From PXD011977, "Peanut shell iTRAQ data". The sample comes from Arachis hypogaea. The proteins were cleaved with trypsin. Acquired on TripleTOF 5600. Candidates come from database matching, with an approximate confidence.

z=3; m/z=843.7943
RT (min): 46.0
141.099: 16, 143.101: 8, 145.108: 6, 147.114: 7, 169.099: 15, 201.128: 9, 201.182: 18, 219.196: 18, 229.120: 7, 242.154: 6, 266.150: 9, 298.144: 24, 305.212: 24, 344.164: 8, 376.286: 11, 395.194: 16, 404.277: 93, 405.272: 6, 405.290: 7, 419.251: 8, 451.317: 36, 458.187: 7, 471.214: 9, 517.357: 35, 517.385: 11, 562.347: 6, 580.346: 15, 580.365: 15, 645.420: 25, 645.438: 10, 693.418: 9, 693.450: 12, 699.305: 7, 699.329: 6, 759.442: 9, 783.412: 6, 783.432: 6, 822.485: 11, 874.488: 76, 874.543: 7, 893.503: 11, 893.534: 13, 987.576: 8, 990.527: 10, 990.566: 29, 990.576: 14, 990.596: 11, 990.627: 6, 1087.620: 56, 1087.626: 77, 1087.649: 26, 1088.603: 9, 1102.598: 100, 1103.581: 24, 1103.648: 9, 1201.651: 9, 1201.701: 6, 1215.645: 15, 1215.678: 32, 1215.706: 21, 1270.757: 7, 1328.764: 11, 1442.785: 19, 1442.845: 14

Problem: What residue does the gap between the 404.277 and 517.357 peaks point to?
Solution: The residue matching the gap of 113.080 is leucine or isoleucine (L/I), residue mass 113.084.

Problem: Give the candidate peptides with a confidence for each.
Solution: [iTRAQ8plex]-VLQNDIDLLNPPAELEK[iTRAQ8plex] (near certain)

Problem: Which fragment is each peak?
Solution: 266.150 int PPA | 305.212 cleaved tag | 376.286 a1+ | 404.277 b1+ | 451.317 y1+ | 458.187 int NDID | 471.214 int LQND | 517.357 b2+ | 562.347 y2-H2O+ | 580.365 y2+ | 645.420 b3+ | 693.450 y3+ | 822.485 y4+ | 874.488 b5+ | 893.534 y5+ | 987.576 b6+ | 990.576 y6+ | 1087.626 y7+ | 1102.598 b7+ | 1201.651 y8+ | 1215.678 b8+ | 1328.764 b9+

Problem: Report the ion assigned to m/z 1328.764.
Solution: The signal at m/z 1328.764 is annotated b9+: the first 9 residues (VLQNDIDLL), charge 1+.

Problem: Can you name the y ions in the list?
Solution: y1, y2, y3, y4, y5, y6, y7 and y8.

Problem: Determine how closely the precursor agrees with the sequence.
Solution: The computed m/z is 843.8177; the error is therefore -27.7 ppm.

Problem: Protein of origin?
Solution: 40S ribosomal protein S27 (Ahy_A08g039444, A0A445BWT3), residues 2 to 18 (not unique: other genes encoding it, 4).